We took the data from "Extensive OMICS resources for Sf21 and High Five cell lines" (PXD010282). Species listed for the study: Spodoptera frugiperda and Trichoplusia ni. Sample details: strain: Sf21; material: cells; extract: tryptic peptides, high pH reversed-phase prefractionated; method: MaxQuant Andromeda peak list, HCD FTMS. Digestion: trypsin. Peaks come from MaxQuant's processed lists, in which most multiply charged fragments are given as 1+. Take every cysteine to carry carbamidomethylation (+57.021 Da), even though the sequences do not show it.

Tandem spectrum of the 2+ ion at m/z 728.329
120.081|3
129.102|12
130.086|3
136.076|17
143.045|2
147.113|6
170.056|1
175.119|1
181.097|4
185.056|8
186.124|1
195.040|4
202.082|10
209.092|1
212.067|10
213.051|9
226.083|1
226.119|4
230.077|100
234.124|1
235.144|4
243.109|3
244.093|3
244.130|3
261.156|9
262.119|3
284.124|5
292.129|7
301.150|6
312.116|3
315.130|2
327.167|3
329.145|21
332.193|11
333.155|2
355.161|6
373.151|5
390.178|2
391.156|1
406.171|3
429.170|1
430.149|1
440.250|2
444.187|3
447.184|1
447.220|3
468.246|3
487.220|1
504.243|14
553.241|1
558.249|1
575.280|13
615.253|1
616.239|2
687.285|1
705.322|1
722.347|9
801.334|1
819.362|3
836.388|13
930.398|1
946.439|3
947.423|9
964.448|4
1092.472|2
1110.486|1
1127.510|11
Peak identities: {"120.081": "imm(F)", "129.102": "y1-H2O+", "130.086": "y1-NH3+", "136.076": "imm(Y)", "147.113": "y1+", "202.082": "a2+", "212.067": "b2-H2O+", "213.051": "b2-NH3+", "230.077": "b2+", "234.124": "int(NF-CO)", "243.109": "int(QN)", "244.093": "int(AGD)", "244.130": "y2-NH3+", "261.156": "y2+", "262.119": "int(NF)", "292.129": "int(YQ)", "301.150": "a3+", "312.116": "b3-NH3+", "315.130": "int(AGDA)", "329.145": "b3+", "332.193": "y3+", "333.155": "int(NFA)", "390.178": "int(QNF)", "406.171": "int(YQN)", "447.220": "y4+", "487.220": "y5-NH3+", "504.243": "y5+", "553.241": "int(YQNF)", "558.249": "y6-NH3+", "575.280": "y6+", "705.322": "y7-NH3+", "722.347": "y7+", "819.362": "y8-NH3+", "836.388": "y8+", "946.439": "y9-H2O+", "947.423": "y9-NH3+", "964.448": "y9+", "1110.486": "y10-NH3+", "1127.510": "y10+"}
Ranking:
- DNVYQNFAGDANK [confident, 99%]
Explained intensity: 83%
From protein: SFRICE_014130 (LOC118280960, A0A2H1WE80)
Neutral mass: 1454.643 Da
Residues the ladder does not order: D1-N2